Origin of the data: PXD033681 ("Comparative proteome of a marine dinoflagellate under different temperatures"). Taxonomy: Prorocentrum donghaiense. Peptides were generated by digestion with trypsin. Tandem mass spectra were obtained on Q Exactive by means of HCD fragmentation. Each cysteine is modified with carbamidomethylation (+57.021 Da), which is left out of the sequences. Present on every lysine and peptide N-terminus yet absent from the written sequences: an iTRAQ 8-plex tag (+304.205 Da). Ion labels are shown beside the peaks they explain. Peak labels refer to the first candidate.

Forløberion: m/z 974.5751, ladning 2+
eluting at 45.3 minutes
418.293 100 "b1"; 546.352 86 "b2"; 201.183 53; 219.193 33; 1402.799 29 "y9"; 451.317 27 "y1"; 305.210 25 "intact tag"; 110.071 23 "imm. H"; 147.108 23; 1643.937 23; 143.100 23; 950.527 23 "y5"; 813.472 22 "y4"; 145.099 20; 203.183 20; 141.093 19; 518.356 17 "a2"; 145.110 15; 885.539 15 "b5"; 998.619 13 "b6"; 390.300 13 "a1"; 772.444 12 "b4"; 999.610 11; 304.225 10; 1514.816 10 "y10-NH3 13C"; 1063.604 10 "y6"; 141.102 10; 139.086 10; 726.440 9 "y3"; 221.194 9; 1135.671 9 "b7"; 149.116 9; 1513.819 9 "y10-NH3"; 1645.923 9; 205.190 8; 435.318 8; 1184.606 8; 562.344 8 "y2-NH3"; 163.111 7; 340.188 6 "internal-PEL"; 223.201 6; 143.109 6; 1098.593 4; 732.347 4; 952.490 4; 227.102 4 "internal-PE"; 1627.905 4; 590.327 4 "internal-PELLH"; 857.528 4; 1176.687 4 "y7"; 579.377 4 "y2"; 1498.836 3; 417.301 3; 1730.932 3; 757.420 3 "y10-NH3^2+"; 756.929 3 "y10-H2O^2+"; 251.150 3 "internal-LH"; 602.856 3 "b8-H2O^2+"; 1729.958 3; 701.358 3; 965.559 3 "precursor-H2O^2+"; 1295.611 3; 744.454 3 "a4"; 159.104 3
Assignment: LQPELLHSFQK
Match probability: 0.99
Calculated monoisotopic mass: 1947.1403 Da
Mass error: -2.4 ppm
Matched intensity: 57%
Backbone bonds with an ion: 9 of 10
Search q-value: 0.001
Protein match: fructose-bisphosphate aldolase (PCOR1329_LOCUS72216, A0ABN9X038)
Neutral mass: 1947.136 Da